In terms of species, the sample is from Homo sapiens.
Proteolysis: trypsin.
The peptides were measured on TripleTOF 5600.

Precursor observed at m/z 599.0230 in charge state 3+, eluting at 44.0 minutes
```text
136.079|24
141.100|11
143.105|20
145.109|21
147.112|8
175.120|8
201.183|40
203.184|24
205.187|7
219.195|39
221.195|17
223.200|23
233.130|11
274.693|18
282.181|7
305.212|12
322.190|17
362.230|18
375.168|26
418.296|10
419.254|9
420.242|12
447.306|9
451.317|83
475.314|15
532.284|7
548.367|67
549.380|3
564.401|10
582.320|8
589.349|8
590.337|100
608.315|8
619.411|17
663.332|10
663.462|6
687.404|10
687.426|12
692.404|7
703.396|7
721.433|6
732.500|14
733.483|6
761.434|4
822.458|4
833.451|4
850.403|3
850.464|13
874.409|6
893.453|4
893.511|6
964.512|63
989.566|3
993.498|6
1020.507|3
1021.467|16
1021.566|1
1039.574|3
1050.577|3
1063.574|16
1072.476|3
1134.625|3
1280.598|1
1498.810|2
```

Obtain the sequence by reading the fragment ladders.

In neutral form, the 3+ precursor at m/z 599.0230 has a mass of 1794.047 Da.

Here is the y series, read from the C-terminus and starting from water plus a proton (19.018):
y1 451.317: +432.299 = K(+304.21)
y2 548.367: +97.050 = P
y3 619.411: +71.044 = A
y4 732.500: +113.089 = L/I
Step from the last y ion to MH+: 1062.55 = an unread stretch

The b-ion series, read from the N-terminus, with a start of 1.007 (one proton):
b1 362.230: +361.223 = G with the terminal +304.21
b2 475.314: +113.084 = L/I
b3 590.337: +115.023 = D
b4 687.404: +97.067 = P
b5 850.464: +163.060 = Y
b6 964.512: +114.048 = N
b7 1063.574: +99.062 = V

(+304.21)-GLDPYNVLAPK(+304.21), calculated mass 1794.050 Da, is the peptide that was matched. Telling L from I takes more than these masses.

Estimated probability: 99%
Assigned peaks:
274.69,y2++
282.18,int. LAP
305.21,tag ion
362.23,b1+
375.17,int. PYN
451.32,y1+
475.31,b2+
548.37,y2+
590.34,b3+
619.41,y3+
687.40,b4+
732.50,y4+
850.46,b5+
964.51,b6+
1063.57,b7+